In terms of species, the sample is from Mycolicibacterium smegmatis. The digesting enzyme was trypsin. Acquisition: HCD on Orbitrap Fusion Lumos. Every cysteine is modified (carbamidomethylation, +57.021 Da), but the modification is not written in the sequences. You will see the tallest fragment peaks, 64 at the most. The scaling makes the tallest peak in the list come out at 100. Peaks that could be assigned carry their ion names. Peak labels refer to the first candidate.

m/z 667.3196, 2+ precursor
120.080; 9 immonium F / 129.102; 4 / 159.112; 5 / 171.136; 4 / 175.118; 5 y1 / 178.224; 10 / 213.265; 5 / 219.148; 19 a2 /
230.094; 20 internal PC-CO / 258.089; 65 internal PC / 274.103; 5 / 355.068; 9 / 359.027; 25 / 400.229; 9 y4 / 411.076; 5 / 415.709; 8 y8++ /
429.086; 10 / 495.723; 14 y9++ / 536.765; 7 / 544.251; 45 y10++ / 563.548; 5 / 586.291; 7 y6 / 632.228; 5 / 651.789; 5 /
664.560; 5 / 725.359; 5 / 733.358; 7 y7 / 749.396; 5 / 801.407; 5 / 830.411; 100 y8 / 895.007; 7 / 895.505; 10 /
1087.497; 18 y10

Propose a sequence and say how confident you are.
FVPCPFGEPGAR (high, 99%)

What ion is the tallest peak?
m/z: 830.411 | Ion: y8 | Description: the last 8 residues (PFGEPGAR), charge 1+

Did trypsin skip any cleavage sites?
Missed sites: 0.

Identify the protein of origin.
Non-ribosomal peptide synthetase (mps1, Q3L892), residues 810 to 821 (shared; other genes: 1).